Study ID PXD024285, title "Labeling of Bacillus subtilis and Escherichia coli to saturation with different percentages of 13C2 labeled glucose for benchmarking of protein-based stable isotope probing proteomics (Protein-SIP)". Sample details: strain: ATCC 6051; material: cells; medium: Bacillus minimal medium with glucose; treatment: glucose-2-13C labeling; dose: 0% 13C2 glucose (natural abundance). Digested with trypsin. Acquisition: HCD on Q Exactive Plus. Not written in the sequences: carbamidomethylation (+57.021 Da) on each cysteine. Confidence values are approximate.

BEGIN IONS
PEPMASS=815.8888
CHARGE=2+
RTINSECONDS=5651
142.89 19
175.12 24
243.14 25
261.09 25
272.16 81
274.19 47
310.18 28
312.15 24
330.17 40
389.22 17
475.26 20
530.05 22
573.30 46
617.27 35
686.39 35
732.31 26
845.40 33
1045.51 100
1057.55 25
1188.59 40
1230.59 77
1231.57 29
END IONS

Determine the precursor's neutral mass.
1629.763 Da = 2 × (m/z − 1.00728).

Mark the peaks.
243.14 -> internal LE; 272.16 -> b3; 310.18 -> y2; 617.27 -> y4; 732.31 -> y5; 845.40 -> y6; 1045.51 -> y8; 1230.59 -> y10

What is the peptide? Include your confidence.
TGLEGQSLLDCFYK, secure

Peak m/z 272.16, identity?
What appears at m/z 272.16 is b3, namely the first 3 residues (TGL), charge 1+.